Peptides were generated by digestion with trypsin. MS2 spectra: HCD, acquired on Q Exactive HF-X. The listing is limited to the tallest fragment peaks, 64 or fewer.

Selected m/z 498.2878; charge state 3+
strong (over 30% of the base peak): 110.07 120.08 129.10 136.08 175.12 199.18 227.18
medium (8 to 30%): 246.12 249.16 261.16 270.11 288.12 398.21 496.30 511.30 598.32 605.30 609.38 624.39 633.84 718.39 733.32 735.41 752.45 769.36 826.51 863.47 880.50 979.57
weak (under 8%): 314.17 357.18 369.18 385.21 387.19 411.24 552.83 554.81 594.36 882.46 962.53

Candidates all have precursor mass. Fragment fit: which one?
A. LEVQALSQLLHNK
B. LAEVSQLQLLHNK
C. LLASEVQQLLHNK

C
Matched fragment ions of the b and y series: 5 for A, 6 for B and 11 for C.

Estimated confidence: very high, 99%
Marked peaks: 110.07 [immonium H], 129.10 [y1-H2O], 199.18 [a2], 227.18 [b2], 261.16 [y2], 270.11 [int. ASE-H2O], 288.12 [int. ASE], 357.18 [int. EVQ], 398.21 [y3], 511.30 [y4], 554.81 [y9++], 598.32 [y10++], 624.39 [y5], 633.84 [y11++], 735.41 [y6-NH3], 752.45 [y6], 863.47 [y7-NH3], 880.50 [y7], 979.57 [y8]